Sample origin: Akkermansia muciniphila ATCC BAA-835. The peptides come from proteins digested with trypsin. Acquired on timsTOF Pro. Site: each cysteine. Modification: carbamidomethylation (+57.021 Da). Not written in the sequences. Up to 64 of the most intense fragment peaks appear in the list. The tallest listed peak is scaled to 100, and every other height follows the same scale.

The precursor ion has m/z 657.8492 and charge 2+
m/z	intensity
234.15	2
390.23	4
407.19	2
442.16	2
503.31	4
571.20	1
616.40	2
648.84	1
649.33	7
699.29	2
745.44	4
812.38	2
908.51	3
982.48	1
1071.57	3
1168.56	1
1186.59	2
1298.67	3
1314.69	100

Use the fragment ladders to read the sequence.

A precursor at m/z 657.8492 with charge 2+ means a neutral mass of 1313.684 Da.

y ladder (C-terminus first), start = water + proton (19.018):
y2 234.15: +215.13 = a gap that could be K + S
y4 390.23: +156.08 = a gap that could be G + V
y5 503.31: +113.08 = L/I
y6 616.40: +113.09 = L/I
y7 745.44: +129.04 = E
y8 908.51: +163.07 = Y
y9 1071.57: +163.06 = Y
y10 1186.59: +115.02 = D
From the last y ion up to MH+: 128.10 = K

b ions in order from the N-terminus, measured from a proton (1.007):
b? 407.19: +406.18 = residues left unassigned
b? 699.29: +292.10 = a gap that could be E + Y
b? 812.38: +113.09 = L/I
b? 982.48: +170.10 = a gap that could be A + V, or G + L/I
b? 1168.56: +186.08 = a gap that could be W, or A + D, or E + G
Gap from the last b ion to MH+ - H2O: 128.12 = K

Across the two ladders, b 982.48 to the complement of y 390.23: 57.01 = G
Across the two ladders, b 982.48 to the complement of y 234.15: 99.07 = V
Across the two ladders, b 1168.56 to the complement of y 234.15: 87.01 = S

Assigned peptide KDYYEILGVSK, theoretical mass 1313.687 Da. Caveat: nothing in these steps tells L from I.

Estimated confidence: very strong
Peak assignments:
| m/z | ion |
|---|---|
| 234.15 | y2 |
| 390.23 | y4 |
| 503.31 | y5 |
| 616.40 | y6 |
| 745.44 | y7 |
| 908.51 | y8 |
| 1071.57 | y9 |
| 1186.59 | y10 |
| 407.19 | b3 |
| 699.29 | b5 |
| 812.38 | b6 |
| 982.48 | b8 |
| 1168.56 | b10 |
| 648.84 | p-H2O²⁺ |
| 649.33 | p-NH3²⁺ |
| 1314.69 | p |
| 442.16 | internal DYY |
| 571.20 | internal DYYE |